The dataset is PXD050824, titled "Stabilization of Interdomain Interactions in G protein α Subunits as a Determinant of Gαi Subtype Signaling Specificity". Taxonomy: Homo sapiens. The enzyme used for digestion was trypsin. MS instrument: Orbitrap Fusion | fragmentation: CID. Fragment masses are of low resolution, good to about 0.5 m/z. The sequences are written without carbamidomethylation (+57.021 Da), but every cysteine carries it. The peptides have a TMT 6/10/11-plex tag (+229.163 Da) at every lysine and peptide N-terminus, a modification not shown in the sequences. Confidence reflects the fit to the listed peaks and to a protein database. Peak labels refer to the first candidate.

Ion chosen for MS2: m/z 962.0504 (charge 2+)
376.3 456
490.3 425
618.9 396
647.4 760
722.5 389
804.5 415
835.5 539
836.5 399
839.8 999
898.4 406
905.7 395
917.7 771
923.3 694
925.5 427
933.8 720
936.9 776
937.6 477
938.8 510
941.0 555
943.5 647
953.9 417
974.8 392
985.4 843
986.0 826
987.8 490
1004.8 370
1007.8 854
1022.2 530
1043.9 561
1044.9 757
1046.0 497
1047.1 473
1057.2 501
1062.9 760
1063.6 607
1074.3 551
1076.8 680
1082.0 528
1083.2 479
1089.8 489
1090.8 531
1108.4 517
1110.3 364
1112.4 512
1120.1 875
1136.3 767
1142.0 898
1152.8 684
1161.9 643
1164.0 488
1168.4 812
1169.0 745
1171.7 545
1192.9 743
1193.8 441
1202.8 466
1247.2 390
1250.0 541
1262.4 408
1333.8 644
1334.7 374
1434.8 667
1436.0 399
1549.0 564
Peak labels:
987.8 y10
490.3 b2
722.5 b4
835.5 b5
1007.8 b7
1549.0 b13
Peptide call: FLTMLTAIATQGAISR
Reliability: 0.90
Other candidates: none close
Monoisotopic mass: 1922.0862 Da; Intensity explained: 9%; Observed mass: 1922.086 Da